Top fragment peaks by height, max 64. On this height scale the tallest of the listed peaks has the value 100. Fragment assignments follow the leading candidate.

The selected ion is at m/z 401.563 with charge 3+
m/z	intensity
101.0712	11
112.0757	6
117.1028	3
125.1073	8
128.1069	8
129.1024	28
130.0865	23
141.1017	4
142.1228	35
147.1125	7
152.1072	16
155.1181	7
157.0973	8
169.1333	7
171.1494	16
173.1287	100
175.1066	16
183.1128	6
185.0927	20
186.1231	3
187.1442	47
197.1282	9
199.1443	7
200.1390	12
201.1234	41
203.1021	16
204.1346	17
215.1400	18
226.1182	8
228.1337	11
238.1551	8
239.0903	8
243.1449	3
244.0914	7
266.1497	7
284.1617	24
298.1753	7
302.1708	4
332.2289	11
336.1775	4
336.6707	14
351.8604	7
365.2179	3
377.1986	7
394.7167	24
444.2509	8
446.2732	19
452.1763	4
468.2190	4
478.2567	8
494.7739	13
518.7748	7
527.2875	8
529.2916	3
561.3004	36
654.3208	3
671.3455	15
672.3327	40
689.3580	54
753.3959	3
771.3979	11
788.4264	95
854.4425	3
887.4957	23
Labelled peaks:
147.11  y1
204.13  y2
332.23  y3
446.27  y4
561.30  y5
689.36  y6
788.43  y7
394.72  y7++
887.50  y8
444.25  y8++
494.77  y9++
215.14  b2
129.10  y1-H2O
130.09  y1-NH3
186.12  y2-H2O
671.35  y6-H2O
672.33  y6-NH3
336.18  y6-H2O++
336.67  y6-NH3++
771.40  y7-NH3
197.13  b2-H2O
298.18  b3-H2O
187.14  a2
171.15  VV-CO internal
173.13  TV-CO internal
175.11  TT-CO internal
183.11  TV-H2O internal
185.09  TT-H2O internal
199.14  VV internal
200.14  VQ-CO internal
201.12  TV internal
203.10  TT internal
228.13  VQ internal
243.14  NK internal
244.09  QD internal
284.16  TTV-H2O internal
302.17  TTV internal
101.07  imm Q
Ranked matches:
  LTTVVQDNKGK | 99%
Mods: none
Chemical formula: C51H91N15O18
Matched intensity: 81%
Backbone bonds with an ion: 9 of 10
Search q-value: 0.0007
Taxon: Clostridioides difficile
Residues whose order the peaks leave open: L1-T2

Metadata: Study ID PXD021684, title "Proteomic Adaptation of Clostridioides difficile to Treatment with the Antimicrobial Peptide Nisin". Taxonomy: Clostridioides difficile 630. Sonication lysis, membrane enrichment by ultracentrifugation with high-salt/carbonate washes, cytosolic supernatant; SDS-PAGE, lanes cut into slices, in-gel trypsin digestion; nanoLC C18 80 min gradient; cytosol on LTQ Orbitrap XL top5, membrane on Q Exactive top10. The peptides come from proteins digested with trypsin. For these spectra the fragmentation method was HCD.